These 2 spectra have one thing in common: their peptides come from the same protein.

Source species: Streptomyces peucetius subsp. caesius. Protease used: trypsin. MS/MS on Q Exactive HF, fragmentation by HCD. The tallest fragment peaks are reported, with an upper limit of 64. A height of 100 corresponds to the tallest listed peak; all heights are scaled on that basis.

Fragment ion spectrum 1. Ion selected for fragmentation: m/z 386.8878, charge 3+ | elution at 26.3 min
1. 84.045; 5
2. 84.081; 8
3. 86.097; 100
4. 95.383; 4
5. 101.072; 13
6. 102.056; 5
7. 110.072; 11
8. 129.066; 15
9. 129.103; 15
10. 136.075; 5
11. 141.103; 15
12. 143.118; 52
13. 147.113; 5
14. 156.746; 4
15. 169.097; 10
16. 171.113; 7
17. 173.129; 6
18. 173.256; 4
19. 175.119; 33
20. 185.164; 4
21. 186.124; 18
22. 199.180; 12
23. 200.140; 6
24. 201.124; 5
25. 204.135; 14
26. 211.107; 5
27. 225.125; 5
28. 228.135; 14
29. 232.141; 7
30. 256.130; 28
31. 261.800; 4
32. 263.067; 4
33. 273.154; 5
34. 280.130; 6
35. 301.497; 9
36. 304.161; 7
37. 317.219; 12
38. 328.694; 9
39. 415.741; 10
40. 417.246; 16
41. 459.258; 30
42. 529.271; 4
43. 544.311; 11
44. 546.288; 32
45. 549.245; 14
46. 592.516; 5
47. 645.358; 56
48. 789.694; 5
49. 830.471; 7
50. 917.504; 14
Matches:
#1 AGISK[Carbamidomethyl]VEIER 90%
Peak labels:
* 84.05 = Imm-E-H2O
* 86.10 = Imm-L/I
* 101.07 = a2
* 102.06 = Imm-E
* 129.07 = b2
* 143.12 = int(GI-CO)
* 171.11 = int(GI)
* 173.13 = int(IS-CO)
* 175.12 = y1
* 201.12 = int(IS)
* 273.15 = int(SK[Carbamidomethyl])
* 304.16 = y2
* 415.74 = y6(2+)
* 417.25 = y3
* 459.26 = y7(2+)
* 544.31 = y9(2+)
* 546.29 = y4
* 645.36 = y5
* 830.47 = y6
* 917.50 = y7

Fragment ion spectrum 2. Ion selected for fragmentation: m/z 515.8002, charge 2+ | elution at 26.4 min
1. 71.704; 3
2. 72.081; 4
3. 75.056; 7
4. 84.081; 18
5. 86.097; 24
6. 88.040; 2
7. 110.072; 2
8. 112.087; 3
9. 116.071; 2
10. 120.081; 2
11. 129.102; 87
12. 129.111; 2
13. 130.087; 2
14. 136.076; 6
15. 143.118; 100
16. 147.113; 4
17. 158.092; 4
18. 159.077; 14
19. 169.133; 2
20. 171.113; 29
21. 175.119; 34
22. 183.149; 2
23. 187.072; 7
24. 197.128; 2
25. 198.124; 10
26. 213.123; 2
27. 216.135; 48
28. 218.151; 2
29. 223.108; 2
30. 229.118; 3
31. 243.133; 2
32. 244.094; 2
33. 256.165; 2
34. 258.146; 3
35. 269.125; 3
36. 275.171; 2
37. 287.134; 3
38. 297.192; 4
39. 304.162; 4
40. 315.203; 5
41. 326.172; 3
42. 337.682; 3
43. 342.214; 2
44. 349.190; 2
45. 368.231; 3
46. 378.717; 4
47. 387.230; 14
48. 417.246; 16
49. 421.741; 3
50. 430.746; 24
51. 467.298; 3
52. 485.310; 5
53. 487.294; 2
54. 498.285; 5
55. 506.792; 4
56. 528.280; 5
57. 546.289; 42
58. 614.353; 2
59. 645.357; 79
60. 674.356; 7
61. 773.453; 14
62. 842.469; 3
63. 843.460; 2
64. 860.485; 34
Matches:
#1 GISKVEIER 99%
Peak labels:
* 72.08 = Imm-V
* 84.08 = Imm-K-NH3
* 86.10 = Imm-L/I
* 112.09 = Imm-R-NH3
* 143.12 = a2
* 158.09 = y1-NH3
* 171.11 = b2
* 175.12 = y1
* 198.12 = int(SK-H2O)
* 216.14 = int(SK)
* 229.12 = int(VE)
* 243.13 = int(EI)
* 258.15 = b3
* 287.13 = y2-NH3
* 297.19 = int(SKV-H2O)
* 304.16 = y2
* 315.20 = int(SKV)
* 368.23 = b4-H2O
* 378.72 = y6-NH3(2+)
* 387.23 = y6(2+)
* 417.25 = y3
* 421.74 = y7-H2O(2+)
* 430.75 = y7(2+)
* 467.30 = b5-H2O
* 485.31 = b5
* 506.79 = precursor-H2O(2+)
* 528.28 = y4-H2O
* 546.29 = y4
* 614.35 = b6
* 645.36 = y5
* 773.45 = y6
* 842.47 = y7-H2O
* 843.46 = y7-NH3
* 860.49 = y7

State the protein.
Small ribosomal subunit protein uS3 (rpsC, A0ABY6ID65).

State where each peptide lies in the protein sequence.
AGISKVEIER (49-58), GISKVEIER (50-58).

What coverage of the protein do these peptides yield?
In residues: 10 of 276, or 4%.